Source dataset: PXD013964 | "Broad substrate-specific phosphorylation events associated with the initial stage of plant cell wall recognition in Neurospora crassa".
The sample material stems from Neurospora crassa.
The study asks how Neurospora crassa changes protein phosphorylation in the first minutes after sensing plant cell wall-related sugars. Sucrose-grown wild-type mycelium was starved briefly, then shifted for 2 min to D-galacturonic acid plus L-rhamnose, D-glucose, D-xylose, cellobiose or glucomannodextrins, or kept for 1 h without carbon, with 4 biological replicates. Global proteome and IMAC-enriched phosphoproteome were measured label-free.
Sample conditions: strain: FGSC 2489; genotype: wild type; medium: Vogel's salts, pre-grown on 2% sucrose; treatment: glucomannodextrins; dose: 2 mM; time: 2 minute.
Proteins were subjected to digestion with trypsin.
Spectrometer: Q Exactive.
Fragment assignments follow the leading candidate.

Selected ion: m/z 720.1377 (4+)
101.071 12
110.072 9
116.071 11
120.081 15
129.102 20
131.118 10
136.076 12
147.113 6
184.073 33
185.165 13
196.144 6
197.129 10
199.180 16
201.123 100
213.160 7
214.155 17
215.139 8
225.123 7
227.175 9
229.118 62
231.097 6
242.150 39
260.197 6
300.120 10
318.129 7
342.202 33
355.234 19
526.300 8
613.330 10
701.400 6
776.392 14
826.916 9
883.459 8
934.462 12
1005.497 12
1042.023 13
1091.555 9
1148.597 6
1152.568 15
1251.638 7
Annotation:
101.071,imm. Q
110.072,imm. H
120.081,imm. F
129.102,y1-18
136.076,imm. Y
147.113,y1
185.165,internal IV-28
197.129,internal IT-18
199.180,internal II-28
201.123,a2
213.160,internal IV
214.155,internal LQ-28
215.139,internal IT
227.175,internal II
229.118,b2
231.097,internal SE[Methyl]
242.150,internal LQ
260.197,y2
300.120,internal SSE[Methyl]-18
318.129,internal SSE[Methyl]
342.202,b3
355.234,internal ILQ
526.300,y4
613.330,y5
776.392,y6
826.916,y15^2
883.459,y16^2
934.462,y8
1005.497,y9
1042.023,y19^2
1091.555,y20^2
1152.568,y10
1251.638,y11
Candidate sequences:
#1 DIILQIVSSE[Methyl]ITGDKVFASAYSHELK | 85%
#2 something unlisted | 15%
Modified residues: methylation on E10
Elemental formula: C130H209N31O42
Calculated mass: 2876.5171 Da
Explained intensity: 87%
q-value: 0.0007
Measured neutral mass: 2876.522 Da
Residues the ladder does not order: D1-I2, L4-I6, S8-E10, T12-K15, S19-A20, H23-E24